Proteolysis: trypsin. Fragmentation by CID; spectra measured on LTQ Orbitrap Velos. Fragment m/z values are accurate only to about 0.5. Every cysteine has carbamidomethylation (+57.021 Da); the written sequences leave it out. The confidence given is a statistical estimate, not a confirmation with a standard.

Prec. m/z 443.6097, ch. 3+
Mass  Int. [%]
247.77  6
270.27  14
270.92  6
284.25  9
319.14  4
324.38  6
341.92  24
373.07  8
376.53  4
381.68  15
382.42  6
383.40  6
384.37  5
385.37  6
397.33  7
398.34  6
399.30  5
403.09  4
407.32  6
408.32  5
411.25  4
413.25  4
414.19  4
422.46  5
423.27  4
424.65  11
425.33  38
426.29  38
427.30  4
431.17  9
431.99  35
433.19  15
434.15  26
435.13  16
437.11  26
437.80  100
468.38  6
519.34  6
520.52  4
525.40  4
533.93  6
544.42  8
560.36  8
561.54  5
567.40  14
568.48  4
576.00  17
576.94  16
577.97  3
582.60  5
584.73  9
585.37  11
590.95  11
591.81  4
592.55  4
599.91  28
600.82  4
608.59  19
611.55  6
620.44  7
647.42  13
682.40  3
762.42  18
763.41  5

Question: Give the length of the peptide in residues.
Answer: The peptide has 12 residues.

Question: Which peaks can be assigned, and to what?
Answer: y5 = 560.36, y6 +S = 647.42, y7 +D = 762.42, y7++ = 381.68, y8++ +V = 431.17, y11++ +KIL = 608.59, b4 = 468.38, b5 +V = 567.40, b5++ = 284.25, b6 +D = 682.40, b6++ = 341.92, p-H2O+++ = 437.80, b5 isotope = 568.48, y7 isotope = 763.41

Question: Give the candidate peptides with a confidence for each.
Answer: IKILVDSNSLVK (0.99)

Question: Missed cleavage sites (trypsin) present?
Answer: After K2; 1 in total.

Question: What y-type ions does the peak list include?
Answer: y5, y6, y7, y8 and y11.